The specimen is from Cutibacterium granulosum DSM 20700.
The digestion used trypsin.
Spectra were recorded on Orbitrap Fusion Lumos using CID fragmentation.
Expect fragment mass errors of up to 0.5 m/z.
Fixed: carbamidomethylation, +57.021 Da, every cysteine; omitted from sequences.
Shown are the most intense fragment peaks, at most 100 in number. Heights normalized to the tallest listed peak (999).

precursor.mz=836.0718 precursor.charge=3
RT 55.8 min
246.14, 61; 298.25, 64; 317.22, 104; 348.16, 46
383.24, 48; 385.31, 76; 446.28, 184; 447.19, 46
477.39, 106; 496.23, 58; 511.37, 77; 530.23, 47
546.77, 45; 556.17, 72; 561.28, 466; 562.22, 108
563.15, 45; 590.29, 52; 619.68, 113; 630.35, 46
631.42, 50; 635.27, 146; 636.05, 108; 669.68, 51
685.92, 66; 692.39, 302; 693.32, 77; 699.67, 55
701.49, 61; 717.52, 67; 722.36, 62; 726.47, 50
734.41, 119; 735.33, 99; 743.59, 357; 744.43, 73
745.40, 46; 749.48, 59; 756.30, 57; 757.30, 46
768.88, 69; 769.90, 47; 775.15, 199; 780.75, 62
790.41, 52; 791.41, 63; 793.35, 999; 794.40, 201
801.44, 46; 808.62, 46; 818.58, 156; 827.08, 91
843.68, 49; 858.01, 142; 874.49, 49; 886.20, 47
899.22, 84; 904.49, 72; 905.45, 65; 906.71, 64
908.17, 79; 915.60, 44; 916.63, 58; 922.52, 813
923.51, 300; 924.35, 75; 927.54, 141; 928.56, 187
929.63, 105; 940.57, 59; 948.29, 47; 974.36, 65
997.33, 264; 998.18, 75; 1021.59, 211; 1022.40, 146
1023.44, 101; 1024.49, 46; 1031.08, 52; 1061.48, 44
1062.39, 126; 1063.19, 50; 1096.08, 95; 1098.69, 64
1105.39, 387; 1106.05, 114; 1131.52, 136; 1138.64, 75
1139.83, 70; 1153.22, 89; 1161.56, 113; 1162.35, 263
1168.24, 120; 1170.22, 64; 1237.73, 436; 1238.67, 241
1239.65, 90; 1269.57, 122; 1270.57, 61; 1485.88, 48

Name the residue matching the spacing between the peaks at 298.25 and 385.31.
The two peaks differ by 87.06; this matches serine (S), residue mass 87.03.

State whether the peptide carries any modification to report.
Yes, it carries oxidation on M13.

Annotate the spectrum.
y7 793.35, y8 922.52, y5 561.28, b11 1237.73, y19++ 1105.39, b13++ 743.59, y6 692.39, y8 isotope 923.51, y17++ 997.33, b11 isotope 1238.67, y9 1021.59, y7 isotope 794.40, y20+++ 775.15, b8 928.56, y4 446.28, y9 isotope 1022.40, y11++ 635.27, b20++ 1131.52, y11 1269.57, b13-H2O++ 734.41, b11++ 619.68, y20++ 1161.56, y5 isotope 562.22, b8 isotope 929.63, y3 317.22, b16-H2O++ 899.22, b16++ 908.17, y9++ 511.37, y6 isotope 693.32, b4 385.31, b10 1138.64, y8-H2O 904.49, b3 298.25, b7 791.41, y11 isotope 1270.57, y2 246.14, b18++ 1031.08, b13 1485.88, y4 isotope 447.19, y18++ 1061.48, y16++ 915.60

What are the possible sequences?
  AILSEYNHPLVTM[+15.9949]VETMDEAAR, probability 0.99

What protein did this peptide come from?
Succinate--CoA ligase [ADP-forming] subunit beta (sucC, U1FB21), residues 360 to 381.